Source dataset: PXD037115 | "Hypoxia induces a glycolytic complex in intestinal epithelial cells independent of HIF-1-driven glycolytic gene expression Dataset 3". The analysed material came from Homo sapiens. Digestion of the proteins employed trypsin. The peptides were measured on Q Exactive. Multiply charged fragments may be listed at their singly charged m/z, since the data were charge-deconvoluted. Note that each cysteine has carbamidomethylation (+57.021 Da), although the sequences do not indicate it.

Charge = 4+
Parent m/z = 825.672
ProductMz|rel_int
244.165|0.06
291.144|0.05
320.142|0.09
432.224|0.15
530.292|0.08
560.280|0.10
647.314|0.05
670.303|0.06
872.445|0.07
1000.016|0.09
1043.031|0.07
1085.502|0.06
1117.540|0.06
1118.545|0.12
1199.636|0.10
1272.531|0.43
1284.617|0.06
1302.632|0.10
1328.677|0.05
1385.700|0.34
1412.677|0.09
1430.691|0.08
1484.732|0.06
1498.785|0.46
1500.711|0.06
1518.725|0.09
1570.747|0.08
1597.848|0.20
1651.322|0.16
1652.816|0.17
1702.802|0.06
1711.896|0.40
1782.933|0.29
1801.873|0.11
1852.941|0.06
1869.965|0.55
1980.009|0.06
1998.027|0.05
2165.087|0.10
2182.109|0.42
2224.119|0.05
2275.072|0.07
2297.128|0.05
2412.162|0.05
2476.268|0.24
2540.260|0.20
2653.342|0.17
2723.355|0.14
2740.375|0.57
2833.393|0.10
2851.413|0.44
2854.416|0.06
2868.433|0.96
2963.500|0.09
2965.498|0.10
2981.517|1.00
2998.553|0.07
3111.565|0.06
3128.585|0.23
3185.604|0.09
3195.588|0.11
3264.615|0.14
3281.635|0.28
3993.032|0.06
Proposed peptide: NGFIQSLKDDPSQSANVLGEAQKLNDSQAPK
Estimated confidence: secure, 99%
Close rivals: none in contention
PTMs: none
Molecular formula: C140H227N41O51
Intensity explained: 76%
Bond coverage: 23 of 30
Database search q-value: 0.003
Measured neutral mass: 3298.659 Da
Order not fixed by the main ion series: A21-K23, L24-D26, S27-A29, P30-K31
What each peak is: y(2) 244.165, a(3) 291.144, b(4) 432.224, y(5) 530.292, b(5) 560.280, b(6) 647.314, y(8) 872.445, y(20)++ 1043.031, b(10) 1118.545, y(11) 1199.636, b(12)-H2O 1284.617, b(12) 1302.632, y(12) 1328.677, y(13) 1385.700, b(13)-H2O 1412.677, b(13) 1430.691, y(14) 1498.785, b(15)-H2O 1570.747, y(15) 1597.848, b(16) 1702.802, y(16) 1711.896, y(17) 1782.933, b(17) 1801.873, y(18)-NH3 1852.941, y(18) 1869.965, y(19)-H2O 1980.009, y(19) 1998.027, y(21)-NH3 2165.087, y(21) 2182.109, y(22) 2297.128, y(23) 2412.162, y(24) 2540.260, y(25) 2653.342, y(26)-NH3 2723.355, y(26) 2740.375, y(27)-NH3 2851.413, y(27) 2868.433, y(28)-H2O 2963.500, y(28) 2981.517, y(29)-NH3 3111.565, y(29) 3128.585, y(30) 3185.604